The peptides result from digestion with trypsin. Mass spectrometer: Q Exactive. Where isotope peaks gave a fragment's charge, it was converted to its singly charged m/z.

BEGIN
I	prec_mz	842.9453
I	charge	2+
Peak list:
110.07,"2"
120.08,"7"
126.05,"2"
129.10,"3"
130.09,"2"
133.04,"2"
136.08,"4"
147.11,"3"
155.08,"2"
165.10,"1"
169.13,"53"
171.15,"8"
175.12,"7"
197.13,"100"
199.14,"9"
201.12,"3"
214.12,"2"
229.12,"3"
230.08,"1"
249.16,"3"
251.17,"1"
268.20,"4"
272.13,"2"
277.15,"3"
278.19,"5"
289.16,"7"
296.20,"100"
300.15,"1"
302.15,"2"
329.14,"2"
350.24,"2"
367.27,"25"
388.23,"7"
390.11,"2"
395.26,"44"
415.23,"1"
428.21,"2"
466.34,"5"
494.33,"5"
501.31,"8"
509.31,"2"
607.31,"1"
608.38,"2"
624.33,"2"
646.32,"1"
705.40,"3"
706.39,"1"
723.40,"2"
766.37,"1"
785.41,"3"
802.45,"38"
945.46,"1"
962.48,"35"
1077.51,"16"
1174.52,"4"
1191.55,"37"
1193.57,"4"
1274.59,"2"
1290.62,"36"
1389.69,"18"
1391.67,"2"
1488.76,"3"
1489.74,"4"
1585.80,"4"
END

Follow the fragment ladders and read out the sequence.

The precursor's neutral mass is 1683.876 Da, given m/z 842.9453 and charge 2+.

y ions in order from the C-terminus, measured from water plus a proton (19.018):
y1 175.12: +156.10 = R
y2 289.16: +114.04 = N
y3 388.23: +99.07 = V
y4 501.31: +113.08 = L/I
y6 705.40: +204.09 = a gap that could be F + G
y7 802.45: +97.05 = P
y8 962.48: +160.03 = C(+57.02)
y9 1077.51: +115.03 = D
y10 1191.55: +114.04 = N
y11 1290.62: +99.07 = V
y12 1389.69: +99.07 = V
y13 1488.76: +99.07 = V
y14 1585.80: +97.04 = P
MH+ minus the last y ion: 99.08 = V

b ladder (N-terminus first), start = proton (1.007):
b2 197.13: +196.12 = a gap that could be P + V
b3 296.20: +99.07 = V
b4 395.26: +99.06 = V
b5 494.33: +99.07 = V
b6 608.38: +114.05 = N
b7 723.40: +115.02 = D

What the steps support is VPVVVNDC[Carbamidomethyl]P[204.09]LVNR; they leave the rest open. Read L as L or I.

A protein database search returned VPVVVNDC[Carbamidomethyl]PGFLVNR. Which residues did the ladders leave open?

GF accounts for the 204.09 gap (calc. 204.090).
The whole peptide comes to 1683.877 Da, against 1683.876 measured.

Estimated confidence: very high
Peaks accounted for: 120.08 = immonium F | 133.04 = immonium C(cam) | 155.08 = internal PG | 169.13 = a_2 | 171.15 = internal VV-CO | 175.12 = y_1 | 197.13 = b_2 | 199.14 = internal VV | 214.12 = internal VN | 230.08 = internal ND | 268.20 = a_3 | 272.13 = y_2-NH3 | 278.19 = b_3-H2O | 289.16 = y_2 | 296.20 = b_3 | 302.15 = internal PGF | 329.14 = internal VND | 367.27 = a_4 | 388.23 = y_3 | 390.11 = internal NDC[Carbamidomethyl] | 395.26 = b_4 | 415.23 = internal PGFL | 428.21 = internal VVND | 466.34 = a_5 | 494.33 = b_5 | 501.31 = y_4 | 509.31 = internal PVVVN | 608.38 = b_6 | 705.40 = y_6 | 723.40 = b_7 | 802.45 = y_7 | 945.46 = y_8-NH3 | 962.48 = y_8 | 1077.51 = y_9 | 1174.52 = y_10-NH3 | 1191.55 = y_10 | 1290.62 = y_11 | 1389.69 = y_12 | 1488.76 = y_13 | 1585.80 = y_14